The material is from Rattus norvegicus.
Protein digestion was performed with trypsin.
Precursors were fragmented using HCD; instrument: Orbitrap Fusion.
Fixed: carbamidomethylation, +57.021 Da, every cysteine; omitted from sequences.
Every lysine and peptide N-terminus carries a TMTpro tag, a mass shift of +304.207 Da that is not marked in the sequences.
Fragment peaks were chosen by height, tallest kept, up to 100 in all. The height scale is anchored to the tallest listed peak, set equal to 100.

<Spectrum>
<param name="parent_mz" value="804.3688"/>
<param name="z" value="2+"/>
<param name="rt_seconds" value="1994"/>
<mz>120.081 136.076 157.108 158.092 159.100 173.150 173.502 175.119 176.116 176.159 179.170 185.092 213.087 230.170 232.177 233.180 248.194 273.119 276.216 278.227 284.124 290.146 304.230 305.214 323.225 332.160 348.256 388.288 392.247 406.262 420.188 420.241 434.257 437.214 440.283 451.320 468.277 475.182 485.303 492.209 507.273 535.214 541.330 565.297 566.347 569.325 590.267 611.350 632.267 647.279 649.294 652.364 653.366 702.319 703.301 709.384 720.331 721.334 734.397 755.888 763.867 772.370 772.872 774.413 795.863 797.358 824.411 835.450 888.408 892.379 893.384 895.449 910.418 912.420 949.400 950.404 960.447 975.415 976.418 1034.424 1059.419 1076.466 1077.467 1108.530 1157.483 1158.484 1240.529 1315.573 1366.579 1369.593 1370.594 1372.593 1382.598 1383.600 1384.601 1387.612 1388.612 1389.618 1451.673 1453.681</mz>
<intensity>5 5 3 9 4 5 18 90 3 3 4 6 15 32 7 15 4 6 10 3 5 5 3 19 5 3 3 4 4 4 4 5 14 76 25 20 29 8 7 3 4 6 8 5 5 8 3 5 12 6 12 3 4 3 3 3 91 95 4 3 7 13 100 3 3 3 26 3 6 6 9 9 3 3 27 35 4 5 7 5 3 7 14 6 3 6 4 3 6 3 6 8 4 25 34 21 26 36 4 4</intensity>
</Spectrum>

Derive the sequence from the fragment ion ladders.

The 2+ precursor at m/z 804.3688 corresponds to a neutral mass of 1606.723 Da.

The y ions, taken from the C-terminus, build up from water plus a proton (19.018):
y1 175.119: +156.101 = R
y2 290.146: +115.027 = D
y3 437.214: +147.068 = F
y5 649.294: +212.080 = a gap that could be D + P
y6 720.331: +71.037 = A
y8 892.379: +172.048 = a gap that could be D + G
Remainder from the last y ion to MH+: 715.35 = a gap of unknown composition

Beginning at a proton (1.007), read the b ions from the N-terminus:
b1 468.277: +467.270 = Y with the terminal +304.21
b2 569.325: +101.048 = T
b 888.408: +319.083 = a gap of unknown composition

Given the precursor mass, the b ion at 569.325 and the y ion at 892.379 break bonds that are 147.03 apart: M(+15.99)

These singly charged ions give only part of the sequence: YTM(ox)[172.048 Da]A[212.080 Da]FDR.

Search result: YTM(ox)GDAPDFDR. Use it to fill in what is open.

The gap of 172.048 is GD, calculated 172.048.
The gap of 212.080 is PD, calculated 212.080.
Peptide mass: 1606.726 Da (calculated).

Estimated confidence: confident, 99%
Ions assigned:
mz,ion
720.33,y6
175.12,y1
437.21,y3
468.28,b1
824.41,b5-CH4SO
440.28,a1
305.21,whole tag
772.37,precursor-CH4SO^2+
649.29,y5
632.27,y5-NH3
895.45,b6-CH4SO
158.09,y1-NH3
475.18,internal PDFD
541.33,a2
569.33,b2
1076.47,y10-CH4SO
535.21,y4-NH3
888.41,b5
273.12,y2-NH3
892.38,y8
284.12,internal DAP
136.08,Y immonium
975.42,y9-CH4SO
120.08,F immonium
290.15,y2
420.19,y3-NH3
157.11,y1-H2O
709.38,b4-CH4SO
703.30,y6-NH3
652.36,b3-CH4SO
795.86,precursor-NH3^2+
702.32,y6-H2O